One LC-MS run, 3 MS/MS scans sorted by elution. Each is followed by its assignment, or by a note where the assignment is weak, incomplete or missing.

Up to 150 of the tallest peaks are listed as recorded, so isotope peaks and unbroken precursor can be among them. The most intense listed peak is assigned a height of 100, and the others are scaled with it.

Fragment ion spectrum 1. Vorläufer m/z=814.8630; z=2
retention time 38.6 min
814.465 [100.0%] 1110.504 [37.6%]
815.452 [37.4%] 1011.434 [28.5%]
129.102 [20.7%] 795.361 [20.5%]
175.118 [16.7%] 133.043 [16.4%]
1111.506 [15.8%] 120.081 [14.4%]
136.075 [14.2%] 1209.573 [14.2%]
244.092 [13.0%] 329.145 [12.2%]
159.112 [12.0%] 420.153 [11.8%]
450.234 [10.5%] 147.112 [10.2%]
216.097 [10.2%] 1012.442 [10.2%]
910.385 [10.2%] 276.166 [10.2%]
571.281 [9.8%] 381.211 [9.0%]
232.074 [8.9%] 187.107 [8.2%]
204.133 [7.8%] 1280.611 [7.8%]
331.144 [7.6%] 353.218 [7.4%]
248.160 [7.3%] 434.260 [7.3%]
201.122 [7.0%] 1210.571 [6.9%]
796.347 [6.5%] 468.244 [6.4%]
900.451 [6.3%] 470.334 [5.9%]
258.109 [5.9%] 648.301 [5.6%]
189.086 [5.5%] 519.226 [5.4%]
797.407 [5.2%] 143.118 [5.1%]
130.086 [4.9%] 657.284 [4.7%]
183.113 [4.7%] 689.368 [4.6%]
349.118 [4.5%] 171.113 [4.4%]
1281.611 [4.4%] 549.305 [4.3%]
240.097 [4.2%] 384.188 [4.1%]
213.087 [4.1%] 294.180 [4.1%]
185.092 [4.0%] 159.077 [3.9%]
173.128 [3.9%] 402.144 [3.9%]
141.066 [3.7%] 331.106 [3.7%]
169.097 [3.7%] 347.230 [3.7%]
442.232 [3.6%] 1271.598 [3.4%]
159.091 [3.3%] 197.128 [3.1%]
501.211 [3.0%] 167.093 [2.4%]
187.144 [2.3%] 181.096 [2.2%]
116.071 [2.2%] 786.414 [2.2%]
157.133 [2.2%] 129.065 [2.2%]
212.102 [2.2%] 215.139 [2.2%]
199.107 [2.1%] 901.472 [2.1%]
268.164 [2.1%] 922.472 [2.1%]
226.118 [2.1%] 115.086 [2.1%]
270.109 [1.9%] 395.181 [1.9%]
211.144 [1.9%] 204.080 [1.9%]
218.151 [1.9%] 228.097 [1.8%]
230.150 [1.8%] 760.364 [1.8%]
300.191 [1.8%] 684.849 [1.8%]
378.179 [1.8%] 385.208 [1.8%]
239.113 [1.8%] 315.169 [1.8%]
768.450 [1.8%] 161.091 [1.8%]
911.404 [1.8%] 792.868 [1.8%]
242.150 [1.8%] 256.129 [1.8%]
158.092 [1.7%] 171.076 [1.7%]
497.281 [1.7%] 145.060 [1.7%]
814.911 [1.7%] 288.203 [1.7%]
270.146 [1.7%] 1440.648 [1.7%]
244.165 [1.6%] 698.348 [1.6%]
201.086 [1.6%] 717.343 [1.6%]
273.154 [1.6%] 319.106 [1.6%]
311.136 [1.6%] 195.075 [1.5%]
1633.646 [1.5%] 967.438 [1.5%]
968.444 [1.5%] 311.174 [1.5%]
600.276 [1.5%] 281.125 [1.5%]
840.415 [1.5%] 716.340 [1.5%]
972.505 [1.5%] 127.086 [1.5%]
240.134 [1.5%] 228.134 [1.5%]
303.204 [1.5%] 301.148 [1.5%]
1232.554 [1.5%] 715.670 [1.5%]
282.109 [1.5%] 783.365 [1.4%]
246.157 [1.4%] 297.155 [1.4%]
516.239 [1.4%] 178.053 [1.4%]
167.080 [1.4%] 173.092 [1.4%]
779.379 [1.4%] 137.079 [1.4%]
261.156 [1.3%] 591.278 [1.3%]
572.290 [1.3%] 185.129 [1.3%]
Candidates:
#1 TSC(+57.02)AVVTDFGEE(+57.02)TR	40%
#2 TSC(+57.02)AVVTDFGE(+57.02)ETR	35%
Positional isomers that this scan does not fully resolve.
Fragment ions (first sequence):
ion	m/z
y(9)	1110.504
y(8)	1011.434
y(6)	795.361
y(1)	175.118
immonium C(cam)	133.043
y(9)+i	1111.506
immonium F	120.081
y(10)	1209.573
b(4)	420.153
y(8)+i	1012.442
y(7)	910.385
y(2)	276.166
y(11)	1280.611
internal C(+57.02)AV	331.144
y(10)+i	1210.571
b(2)	189.086
b(5)	519.226
b(3)	349.118
y(11)+i	1281.611
b(4)-H2O	402.144
b(3)-H2O	331.106
b(5)-H2O	501.211
internal VVT	300.191
a(2)	161.091
y(1)-NH3	158.092
b(2)-H2O	171.076
y(12)	1440.648
internal SC(+57.02)A	319.106
b(6)-H2O	600.276
y(4)	591.278

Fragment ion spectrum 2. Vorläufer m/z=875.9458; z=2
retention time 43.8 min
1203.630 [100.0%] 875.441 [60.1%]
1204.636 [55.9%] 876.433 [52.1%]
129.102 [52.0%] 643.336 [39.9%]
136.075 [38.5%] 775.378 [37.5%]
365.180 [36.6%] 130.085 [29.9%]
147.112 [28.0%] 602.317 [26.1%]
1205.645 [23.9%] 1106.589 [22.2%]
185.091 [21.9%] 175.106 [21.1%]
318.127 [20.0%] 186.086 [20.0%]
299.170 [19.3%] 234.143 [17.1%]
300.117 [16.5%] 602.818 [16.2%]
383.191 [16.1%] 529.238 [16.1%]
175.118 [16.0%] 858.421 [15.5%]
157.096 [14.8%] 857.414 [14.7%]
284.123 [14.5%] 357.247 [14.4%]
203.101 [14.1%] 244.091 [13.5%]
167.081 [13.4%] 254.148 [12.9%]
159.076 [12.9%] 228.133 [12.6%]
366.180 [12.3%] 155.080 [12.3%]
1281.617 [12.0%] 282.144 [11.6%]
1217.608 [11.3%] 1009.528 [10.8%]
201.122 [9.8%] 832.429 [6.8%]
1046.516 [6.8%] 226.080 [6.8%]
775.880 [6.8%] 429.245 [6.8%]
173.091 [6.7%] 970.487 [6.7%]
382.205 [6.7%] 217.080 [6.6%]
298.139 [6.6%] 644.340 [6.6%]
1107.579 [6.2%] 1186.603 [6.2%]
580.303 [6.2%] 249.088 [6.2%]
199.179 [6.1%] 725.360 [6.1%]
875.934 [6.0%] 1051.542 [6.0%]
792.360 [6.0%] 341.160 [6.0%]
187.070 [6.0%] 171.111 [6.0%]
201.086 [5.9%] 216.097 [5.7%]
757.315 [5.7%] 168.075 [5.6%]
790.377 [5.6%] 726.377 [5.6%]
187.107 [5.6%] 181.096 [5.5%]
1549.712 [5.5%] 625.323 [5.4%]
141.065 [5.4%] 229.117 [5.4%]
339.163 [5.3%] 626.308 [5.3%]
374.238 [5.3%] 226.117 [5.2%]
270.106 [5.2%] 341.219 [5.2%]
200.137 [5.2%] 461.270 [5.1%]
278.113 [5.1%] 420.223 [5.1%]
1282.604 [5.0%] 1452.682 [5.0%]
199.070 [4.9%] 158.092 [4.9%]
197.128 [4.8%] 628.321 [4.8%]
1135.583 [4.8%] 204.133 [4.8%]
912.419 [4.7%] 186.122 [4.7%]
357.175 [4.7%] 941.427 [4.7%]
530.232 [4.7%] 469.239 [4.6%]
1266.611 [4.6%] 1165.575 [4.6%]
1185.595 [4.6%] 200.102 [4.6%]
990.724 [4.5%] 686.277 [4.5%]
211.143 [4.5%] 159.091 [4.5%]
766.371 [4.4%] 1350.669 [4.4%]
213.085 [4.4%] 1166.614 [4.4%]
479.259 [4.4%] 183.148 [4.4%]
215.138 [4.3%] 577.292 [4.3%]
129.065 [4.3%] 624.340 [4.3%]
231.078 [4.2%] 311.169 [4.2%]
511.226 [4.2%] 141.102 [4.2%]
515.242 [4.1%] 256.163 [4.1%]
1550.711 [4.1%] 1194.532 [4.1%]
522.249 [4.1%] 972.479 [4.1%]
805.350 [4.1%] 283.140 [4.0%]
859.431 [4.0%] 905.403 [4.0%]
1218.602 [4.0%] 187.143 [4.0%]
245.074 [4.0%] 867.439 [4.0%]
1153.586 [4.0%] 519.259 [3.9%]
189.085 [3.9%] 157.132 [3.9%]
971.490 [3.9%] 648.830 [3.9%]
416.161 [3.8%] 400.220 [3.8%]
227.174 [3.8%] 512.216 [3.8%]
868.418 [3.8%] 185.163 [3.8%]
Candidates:
#1 QGITM(+15.99)PPGNLTYNISK at M+1	99%
Fragment ions:
ion	m/z
y(11)	1203.630
parent(2+)	875.441
y(11)+i	1204.636
y(1)-H2O	129.102
immonium Y	136.075
y(1)-NH3	130.085
y(1)	147.112
y(11)(2+)	602.317
y(11)+2i	1205.645
y(10)	1106.589
b(2)	186.086
b(3)	299.170
y(2)	234.143
y(11)(2+)+i	602.818
b(4)-NH3	383.191
b(5)-H2O	529.238
b(3)-NH3	282.144
y(9)	1009.528
b(4)-H2O	382.205
y(11)-NH3	1186.603
b(6)-CH4SO	580.303
b(2)-H2O	168.075
y(4)	461.270
a(2)	158.092
b(9)	912.419
y(12)	1350.669
internal PPGNL	479.259
b(4)	400.220

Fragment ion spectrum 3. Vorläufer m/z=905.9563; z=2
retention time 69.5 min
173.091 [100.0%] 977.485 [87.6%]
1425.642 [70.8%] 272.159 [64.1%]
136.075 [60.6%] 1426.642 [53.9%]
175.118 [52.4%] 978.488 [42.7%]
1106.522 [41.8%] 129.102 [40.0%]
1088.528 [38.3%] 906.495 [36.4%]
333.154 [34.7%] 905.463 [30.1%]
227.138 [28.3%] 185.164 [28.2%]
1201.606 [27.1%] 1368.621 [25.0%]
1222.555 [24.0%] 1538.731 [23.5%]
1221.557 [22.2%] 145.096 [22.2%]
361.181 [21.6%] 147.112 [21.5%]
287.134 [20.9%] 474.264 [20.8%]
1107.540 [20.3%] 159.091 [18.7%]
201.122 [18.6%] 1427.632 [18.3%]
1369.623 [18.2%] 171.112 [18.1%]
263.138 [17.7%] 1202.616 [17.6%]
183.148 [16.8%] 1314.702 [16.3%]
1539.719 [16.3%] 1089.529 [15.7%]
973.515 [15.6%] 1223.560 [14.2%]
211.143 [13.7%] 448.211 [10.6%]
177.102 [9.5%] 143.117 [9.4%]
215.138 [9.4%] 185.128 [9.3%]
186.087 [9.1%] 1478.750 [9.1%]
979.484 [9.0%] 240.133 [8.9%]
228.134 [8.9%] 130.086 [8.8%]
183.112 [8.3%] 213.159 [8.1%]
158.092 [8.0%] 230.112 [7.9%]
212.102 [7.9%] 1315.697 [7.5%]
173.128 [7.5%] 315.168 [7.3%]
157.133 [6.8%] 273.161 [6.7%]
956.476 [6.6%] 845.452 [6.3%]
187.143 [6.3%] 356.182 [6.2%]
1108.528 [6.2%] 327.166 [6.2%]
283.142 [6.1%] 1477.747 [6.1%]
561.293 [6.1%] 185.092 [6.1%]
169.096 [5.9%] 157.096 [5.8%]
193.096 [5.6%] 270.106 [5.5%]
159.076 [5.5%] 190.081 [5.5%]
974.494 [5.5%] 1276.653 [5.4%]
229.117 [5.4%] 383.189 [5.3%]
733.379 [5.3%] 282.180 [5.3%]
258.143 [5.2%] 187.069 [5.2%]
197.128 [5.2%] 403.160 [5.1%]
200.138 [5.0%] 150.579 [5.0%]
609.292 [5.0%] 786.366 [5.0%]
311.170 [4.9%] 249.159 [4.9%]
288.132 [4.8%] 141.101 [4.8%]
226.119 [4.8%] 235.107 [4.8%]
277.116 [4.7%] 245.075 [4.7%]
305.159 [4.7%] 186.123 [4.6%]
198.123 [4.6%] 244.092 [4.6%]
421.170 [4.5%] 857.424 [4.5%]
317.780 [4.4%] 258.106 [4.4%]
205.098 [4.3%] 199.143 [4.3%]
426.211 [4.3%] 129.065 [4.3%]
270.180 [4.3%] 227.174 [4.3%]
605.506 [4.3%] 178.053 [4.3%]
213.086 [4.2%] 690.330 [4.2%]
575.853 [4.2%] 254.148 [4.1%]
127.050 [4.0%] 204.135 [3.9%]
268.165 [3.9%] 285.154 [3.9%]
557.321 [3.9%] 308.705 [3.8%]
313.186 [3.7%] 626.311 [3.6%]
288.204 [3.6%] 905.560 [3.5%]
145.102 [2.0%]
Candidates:
#1 NAFYILDQNGLLGTDR at M+1	90%
Fragment ions:
ion	m/z
internal LGT	272.159
immonium Y	136.075
y(1)	175.118
y(10)	1088.528
b(3)	333.154
y(11)	1201.606
y(11)+i	1202.616
y(12)	1314.702
y(10)+i	1089.529
y(9)	973.515
y(4)	448.211
b(2)	186.087
y(13)+i	1478.750
a(2)	158.092
y(12)+i	1315.697
internal LGT+i	273.161
y(9)-NH3	956.476
y(8)	845.452
y(13)	1477.747
y(5)	561.293
b(5)	609.292
a(3)	305.159
internal LGT-H2O	254.148
internal NGL	285.154

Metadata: Biological source: Phaeodactylum tricornutum. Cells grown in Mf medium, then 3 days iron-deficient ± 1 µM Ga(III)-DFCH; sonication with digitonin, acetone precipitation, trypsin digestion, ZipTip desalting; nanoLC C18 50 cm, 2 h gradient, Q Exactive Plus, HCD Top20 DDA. Conditions of this sample: material: cells. The protein sample was treated with trypsin for digestion. Instrument | Q Exactive Plus.